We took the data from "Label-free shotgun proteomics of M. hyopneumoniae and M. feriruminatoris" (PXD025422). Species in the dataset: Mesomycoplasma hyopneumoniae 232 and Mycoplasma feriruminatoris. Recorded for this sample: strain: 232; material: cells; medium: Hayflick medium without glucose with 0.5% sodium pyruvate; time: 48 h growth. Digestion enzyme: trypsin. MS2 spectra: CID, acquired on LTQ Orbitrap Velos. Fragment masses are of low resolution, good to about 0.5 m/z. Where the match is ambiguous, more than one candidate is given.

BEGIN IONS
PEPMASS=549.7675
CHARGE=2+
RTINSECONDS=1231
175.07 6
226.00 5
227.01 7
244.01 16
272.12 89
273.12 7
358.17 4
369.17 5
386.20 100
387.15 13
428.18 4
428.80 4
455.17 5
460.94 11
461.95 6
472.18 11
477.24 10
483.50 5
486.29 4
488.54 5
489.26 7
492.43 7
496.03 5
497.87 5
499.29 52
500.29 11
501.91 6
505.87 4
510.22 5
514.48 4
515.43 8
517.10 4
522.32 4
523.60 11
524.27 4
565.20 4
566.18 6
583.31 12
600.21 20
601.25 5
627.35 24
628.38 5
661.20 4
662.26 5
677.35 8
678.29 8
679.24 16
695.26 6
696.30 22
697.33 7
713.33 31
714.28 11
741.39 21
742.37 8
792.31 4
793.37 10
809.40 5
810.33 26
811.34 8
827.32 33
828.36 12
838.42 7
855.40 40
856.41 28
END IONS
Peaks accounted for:
175.07,y1
226.00,b2-H2O
227.01,b2-NH3
244.01,b2
272.12,y2
358.17,b3
369.17,y3-NH3
386.20,y3
387.15,y3 iso1
428.18,y7++
455.17,b4-NH3
472.18,b4
499.29,y4
500.29,y4 iso1
600.21,b5
601.25,b5 iso1
627.35,y5
628.38,y5 iso1
695.26,b6-H2O
696.30,b6-NH3
697.33,b6-NH3 iso1
713.33,b6
714.28,b6 iso1
741.39,y6
742.37,y6 iso1
809.40,b7-H2O
810.33,b7-NH3
811.34,b7-NH3 iso1
827.32,b7
828.36,b7 iso1
838.42,y7-NH3
855.40,y7
856.41,y7 iso1
Hits:
* DQNNQINPR: near certain, 99%
Calculated mass: 1097.5214 Da
Precursor error: -0.9 ppm
Intensity explained: 76%
Cleavages seen: 7 of 8
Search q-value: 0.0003
Species: Mesomycoplasma hyopneumoniae
Order taken from the database: D1-Q2